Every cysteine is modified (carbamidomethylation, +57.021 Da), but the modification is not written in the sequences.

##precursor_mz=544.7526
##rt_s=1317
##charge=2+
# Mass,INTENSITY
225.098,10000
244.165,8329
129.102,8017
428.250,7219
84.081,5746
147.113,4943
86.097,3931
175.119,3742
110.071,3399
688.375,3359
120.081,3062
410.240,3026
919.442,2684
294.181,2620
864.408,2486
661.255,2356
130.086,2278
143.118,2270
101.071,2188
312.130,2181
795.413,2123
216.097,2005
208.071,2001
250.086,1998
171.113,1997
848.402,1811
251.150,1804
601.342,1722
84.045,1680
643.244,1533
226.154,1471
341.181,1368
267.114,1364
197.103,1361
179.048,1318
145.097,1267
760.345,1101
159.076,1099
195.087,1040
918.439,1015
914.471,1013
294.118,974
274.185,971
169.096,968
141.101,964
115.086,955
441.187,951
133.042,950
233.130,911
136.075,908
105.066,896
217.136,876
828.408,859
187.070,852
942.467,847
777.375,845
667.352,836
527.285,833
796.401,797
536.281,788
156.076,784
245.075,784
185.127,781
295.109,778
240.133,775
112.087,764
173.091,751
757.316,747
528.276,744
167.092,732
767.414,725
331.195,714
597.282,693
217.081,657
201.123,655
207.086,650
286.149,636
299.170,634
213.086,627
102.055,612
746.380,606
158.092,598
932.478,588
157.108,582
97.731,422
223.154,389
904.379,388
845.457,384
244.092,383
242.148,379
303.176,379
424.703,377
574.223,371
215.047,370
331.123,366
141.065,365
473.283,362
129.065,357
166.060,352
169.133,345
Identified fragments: 147.113 (y1 +K); 244.165 (y2 +P); 331.195 (y3 +S); 428.250 (y4 +P); 777.375 (y7 +FSD); 864.408 (y8 +S); 225.098 (b2 +SH); 312.130 (b3 +S); 661.255 (b6 +FSD); 129.102 (y1-H2O); 130.086 (y1-NH3); 226.154 (y2-H2O); 410.240 (y4-H2O); 760.345 (y7-NH3); 207.086 (b2-H2O); 294.118 (b3-H2O); 441.187 (b4-H2O); 643.244 (b6-H2O); 197.103 (a2); 84.081 (imm. K-NH3); 110.071 (imm. H); 120.081 (imm. F)
Best match: SHSFSDPSPK
Confidence in the match: 0.99
Modifications: none | Elemental formula: C47H69N13O17 | Theoretical neutral mass: 1087.4934 Da | Bond coverage: 6 of 9 | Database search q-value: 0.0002

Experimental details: Derived from Mus musculus. Sample details: material: whole brain; genotype: microglia-specific Grb2 knockout (Cx3cr1-Cre Grb2 fl/fl); health: hydrocephalus. Cleaved with trypsin. Fragmentation: HCD; instrument: Q Exactive Plus.